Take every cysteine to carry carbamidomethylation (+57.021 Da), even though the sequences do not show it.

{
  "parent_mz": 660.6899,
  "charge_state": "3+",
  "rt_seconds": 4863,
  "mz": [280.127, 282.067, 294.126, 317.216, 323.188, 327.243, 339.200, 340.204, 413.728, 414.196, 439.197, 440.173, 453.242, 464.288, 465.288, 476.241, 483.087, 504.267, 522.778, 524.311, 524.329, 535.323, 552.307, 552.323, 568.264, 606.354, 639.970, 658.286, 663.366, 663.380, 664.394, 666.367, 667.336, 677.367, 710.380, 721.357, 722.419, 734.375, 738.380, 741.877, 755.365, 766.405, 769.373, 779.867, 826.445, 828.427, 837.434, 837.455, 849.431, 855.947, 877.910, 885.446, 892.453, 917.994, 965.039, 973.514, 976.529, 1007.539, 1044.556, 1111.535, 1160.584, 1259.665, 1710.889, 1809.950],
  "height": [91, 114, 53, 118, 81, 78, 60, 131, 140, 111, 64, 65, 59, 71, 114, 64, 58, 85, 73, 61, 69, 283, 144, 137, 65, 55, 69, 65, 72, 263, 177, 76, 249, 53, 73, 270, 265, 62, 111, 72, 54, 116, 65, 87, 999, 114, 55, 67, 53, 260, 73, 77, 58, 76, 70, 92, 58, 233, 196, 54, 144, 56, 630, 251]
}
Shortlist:
- AVVPIQNVDAFYQAFGIK (very high)
Modifications: none
Theoretical neutral mass: 1979.0516 Da
Protein: Endothelin-converting enzyme/putative endopeptidase (SAMN05444388_108136, A0A1M5RHI3)
Stretches of unproven order: A1-V2, P4-N7, V8-D9, G16-K18
Peak assignments:
y3+ 317.216
int PIQ 339.200
y7++ 413.728
int FYQ 439.197
int PIQN 453.242
y4+ 464.288
y9++ 522.778
y5+ 535.323
y6+ 663.380
int PIQNVD 667.336
b7+ 722.419
y13-H2O++ 741.877
y7+ 826.445
y15++ 855.947
y8+ 973.514
b10+ 1007.539
y9+ 1044.556
y15+ 1710.889
y16+ 1809.950

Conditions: Species sampled: Flavobacterium johnsoniae. Sample details: medium: CYE medium. Digestion protease: trypsin. The mass spectrometer was timsTOF Pro.